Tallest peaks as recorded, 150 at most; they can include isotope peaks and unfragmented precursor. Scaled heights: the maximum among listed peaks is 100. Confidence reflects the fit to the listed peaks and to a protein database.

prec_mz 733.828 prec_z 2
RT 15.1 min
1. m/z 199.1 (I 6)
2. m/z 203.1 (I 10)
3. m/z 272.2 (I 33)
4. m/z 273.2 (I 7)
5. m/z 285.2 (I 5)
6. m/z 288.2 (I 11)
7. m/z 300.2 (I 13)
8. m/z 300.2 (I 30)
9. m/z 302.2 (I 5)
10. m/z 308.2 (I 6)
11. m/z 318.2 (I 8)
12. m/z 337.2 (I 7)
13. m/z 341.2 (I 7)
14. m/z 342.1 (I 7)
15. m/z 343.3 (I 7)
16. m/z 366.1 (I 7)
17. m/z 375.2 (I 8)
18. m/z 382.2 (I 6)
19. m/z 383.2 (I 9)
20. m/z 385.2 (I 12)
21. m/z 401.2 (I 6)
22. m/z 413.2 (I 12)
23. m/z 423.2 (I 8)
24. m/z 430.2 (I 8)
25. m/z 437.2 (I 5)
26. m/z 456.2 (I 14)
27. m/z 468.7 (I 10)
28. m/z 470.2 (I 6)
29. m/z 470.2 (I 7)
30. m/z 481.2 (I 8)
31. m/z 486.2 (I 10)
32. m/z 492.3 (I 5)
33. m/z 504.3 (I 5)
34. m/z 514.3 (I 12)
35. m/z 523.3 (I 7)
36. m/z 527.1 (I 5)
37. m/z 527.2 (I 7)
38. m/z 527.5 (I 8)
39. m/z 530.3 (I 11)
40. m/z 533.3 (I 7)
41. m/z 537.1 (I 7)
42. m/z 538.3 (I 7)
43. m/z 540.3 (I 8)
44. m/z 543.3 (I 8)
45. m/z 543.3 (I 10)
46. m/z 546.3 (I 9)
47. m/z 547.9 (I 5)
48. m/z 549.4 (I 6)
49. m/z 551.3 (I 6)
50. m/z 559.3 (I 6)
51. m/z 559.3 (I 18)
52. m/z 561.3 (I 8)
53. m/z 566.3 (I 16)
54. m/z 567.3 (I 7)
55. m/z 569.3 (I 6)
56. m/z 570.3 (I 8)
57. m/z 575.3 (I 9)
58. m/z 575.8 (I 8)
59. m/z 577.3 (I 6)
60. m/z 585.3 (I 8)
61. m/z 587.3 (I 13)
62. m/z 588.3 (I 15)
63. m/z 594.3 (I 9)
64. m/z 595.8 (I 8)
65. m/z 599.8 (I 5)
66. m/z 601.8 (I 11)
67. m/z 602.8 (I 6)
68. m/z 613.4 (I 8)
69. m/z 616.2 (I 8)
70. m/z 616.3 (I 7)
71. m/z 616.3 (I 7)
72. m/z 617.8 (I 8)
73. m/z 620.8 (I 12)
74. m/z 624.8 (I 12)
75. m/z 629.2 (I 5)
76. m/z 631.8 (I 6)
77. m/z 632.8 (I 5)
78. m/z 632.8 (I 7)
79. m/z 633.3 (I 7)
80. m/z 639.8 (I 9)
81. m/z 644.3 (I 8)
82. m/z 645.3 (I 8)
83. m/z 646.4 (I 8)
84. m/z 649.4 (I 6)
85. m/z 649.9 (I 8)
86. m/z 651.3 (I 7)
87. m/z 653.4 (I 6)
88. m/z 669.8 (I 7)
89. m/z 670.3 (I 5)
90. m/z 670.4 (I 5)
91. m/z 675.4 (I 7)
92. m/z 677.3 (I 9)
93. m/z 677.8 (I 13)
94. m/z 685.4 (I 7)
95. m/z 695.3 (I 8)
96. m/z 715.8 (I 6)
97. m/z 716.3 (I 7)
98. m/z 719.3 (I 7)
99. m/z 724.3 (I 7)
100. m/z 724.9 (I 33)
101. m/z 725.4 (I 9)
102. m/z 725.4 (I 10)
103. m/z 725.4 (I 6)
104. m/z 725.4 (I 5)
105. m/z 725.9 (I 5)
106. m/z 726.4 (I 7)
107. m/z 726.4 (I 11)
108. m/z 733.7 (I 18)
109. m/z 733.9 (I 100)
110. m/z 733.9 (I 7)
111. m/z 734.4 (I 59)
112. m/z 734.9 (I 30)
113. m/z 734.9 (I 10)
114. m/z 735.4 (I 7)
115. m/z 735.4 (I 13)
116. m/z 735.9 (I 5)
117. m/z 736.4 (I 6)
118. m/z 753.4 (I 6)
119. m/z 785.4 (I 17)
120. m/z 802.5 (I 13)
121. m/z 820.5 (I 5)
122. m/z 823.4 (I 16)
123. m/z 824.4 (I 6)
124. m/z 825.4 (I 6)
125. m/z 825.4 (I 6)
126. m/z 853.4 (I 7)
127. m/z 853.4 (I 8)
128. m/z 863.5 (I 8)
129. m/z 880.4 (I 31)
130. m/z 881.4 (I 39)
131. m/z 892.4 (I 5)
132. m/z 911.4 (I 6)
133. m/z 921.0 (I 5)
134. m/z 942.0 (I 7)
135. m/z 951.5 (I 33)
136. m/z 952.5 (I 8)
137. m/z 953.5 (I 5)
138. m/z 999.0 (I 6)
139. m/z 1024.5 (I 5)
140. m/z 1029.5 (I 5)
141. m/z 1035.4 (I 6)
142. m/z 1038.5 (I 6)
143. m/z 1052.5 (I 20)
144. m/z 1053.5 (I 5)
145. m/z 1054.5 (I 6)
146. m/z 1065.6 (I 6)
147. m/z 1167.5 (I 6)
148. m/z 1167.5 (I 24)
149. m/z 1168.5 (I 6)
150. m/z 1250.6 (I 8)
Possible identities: {"LWDTAGQEEFDR": "secure"}
Theoretical neutral mass: 1465.6474 Da
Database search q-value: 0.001
Taxon: Saccharomyces cerevisiae
Cleavage: one end was not made by the enzyme
Peaks accounted for: 272.2 a2, 300.2 b2, 437.2 y3, 559.3 a5, 566.3 y4, 567.3 y4 isotope, 569.3 b5-H2O, 587.3 b5, 644.3 b6, 677.3 y5-H2O or y11++, 695.3 y5, 724.9 precursor-H2O++, 823.4 y6, 824.4 y6 isotope, 880.4 y7, 951.5 y8, 952.5 y8 isotope, 1052.5 y9, 1053.5 y9 isotope, 1167.5 y10, 1168.5 y10 isotope

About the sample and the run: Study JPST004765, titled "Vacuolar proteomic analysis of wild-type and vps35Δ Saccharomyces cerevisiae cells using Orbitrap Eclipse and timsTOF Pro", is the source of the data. The biological material was derived from Saccharomyces cerevisiae. Label-free proteomics of vacuoles isolated from wild-type and vps35Δ (retromer-deficient) Saccharomyces cerevisiae BY4741 cells harvested at stationary phase. The aim is to identify retromer cargoes that accumulate on vacuoles when retromer fails and that promote vacuolar membrane curvature linked to lipid droplet degradation. Conditions of this sample: strain: BY4741; material: isolated vacuoles; genotype: wild type; time: stationary phase. Protease used: trypsin. MS2 resolution: low (0.5 m/z tolerance).